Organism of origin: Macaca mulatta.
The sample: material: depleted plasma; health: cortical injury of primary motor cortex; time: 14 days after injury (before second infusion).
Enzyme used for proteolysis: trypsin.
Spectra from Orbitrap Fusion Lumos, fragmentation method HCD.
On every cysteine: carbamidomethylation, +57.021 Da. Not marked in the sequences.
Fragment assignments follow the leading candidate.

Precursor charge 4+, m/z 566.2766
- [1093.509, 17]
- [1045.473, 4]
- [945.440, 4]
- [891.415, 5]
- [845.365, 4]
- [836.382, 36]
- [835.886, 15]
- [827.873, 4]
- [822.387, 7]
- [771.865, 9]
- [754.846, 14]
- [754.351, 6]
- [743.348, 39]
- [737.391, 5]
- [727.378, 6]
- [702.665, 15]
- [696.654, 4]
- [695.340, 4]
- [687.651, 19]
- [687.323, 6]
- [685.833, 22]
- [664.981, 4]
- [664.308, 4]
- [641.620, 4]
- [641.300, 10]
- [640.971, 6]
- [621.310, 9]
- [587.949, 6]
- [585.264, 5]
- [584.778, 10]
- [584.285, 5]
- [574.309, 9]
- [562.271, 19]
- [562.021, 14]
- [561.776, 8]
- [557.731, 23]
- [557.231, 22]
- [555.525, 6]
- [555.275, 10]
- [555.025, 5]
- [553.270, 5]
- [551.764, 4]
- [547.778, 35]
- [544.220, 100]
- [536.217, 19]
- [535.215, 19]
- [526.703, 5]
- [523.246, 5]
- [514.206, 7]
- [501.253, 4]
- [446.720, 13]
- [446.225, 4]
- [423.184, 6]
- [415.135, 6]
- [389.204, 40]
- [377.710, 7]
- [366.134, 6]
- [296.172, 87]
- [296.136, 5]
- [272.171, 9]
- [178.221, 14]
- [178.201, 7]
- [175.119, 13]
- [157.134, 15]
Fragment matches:
m/z 175.119: y1
m/z 272.171: y2
m/z 296.172: y4++
m/z 389.204: y6++
m/z 446.720: y7++
m/z 584.778: y9++
m/z 754.846: y12++
m/z 587.949: y14+++
m/z 641.300: y15+++
m/z 501.253: b4
m/z 377.710: b6++
m/z 547.778: b9++
m/z 621.310: b10++
m/z 685.833: b11++
m/z 743.348: b12++
m/z 771.865: b13++
m/z 836.382: b14++
m/z 664.308: b16+++
m/z 696.654: b17+++
m/z 574.309: y4-NH3
m/z 737.391: b6-NH3
m/z 827.873: b14-NH3++
m/z 157.134: a2
m/z 561.776: precursor-H2O++++
m/z 562.021: precursor-NH3++++
m/z 562.271: precursor-NH3++++ 13C
Candidate sequences:
1) AIRCPRPQDFEN(+0.98)GEYRPR (confidence 99%)
Modified residues: deamidation on N12
Formula: C96H148N32O30S
Calculated mass: 2261.0760 Da
Explained intensity: 52%
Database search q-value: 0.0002
Observed mass: 2261.077 Da
Order not fixed by the main ion series: A1-R3, P5-R6, P7-D9, Y15-R16